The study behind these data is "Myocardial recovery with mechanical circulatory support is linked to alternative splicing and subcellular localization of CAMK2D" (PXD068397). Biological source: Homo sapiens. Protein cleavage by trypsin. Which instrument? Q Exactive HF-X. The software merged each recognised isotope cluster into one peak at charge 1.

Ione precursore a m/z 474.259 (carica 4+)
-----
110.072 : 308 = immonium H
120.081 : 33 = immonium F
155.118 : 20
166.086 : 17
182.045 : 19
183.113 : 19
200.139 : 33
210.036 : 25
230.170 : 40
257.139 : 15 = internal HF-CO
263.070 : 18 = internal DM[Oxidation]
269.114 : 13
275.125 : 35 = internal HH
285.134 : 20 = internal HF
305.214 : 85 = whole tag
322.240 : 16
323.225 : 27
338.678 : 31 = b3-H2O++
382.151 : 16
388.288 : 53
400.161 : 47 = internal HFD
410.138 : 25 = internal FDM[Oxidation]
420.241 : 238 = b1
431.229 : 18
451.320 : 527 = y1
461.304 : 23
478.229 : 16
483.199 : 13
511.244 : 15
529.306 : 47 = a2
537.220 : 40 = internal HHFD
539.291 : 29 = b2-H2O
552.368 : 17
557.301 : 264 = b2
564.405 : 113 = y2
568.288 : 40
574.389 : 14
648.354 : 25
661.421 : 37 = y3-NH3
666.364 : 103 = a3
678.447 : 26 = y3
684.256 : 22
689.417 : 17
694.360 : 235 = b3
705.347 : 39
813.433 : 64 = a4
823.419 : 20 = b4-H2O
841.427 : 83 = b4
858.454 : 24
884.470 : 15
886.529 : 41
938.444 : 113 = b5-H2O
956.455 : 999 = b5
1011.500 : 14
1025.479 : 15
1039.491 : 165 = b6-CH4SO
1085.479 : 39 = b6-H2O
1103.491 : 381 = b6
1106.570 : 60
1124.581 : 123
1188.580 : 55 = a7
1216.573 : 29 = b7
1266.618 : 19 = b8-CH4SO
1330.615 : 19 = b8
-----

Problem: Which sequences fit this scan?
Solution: [TMTpro]-DHHFDM[Oxidation]INIK[TMTpro]
Match confidence: 0.99

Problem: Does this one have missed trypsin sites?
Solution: No site was missed.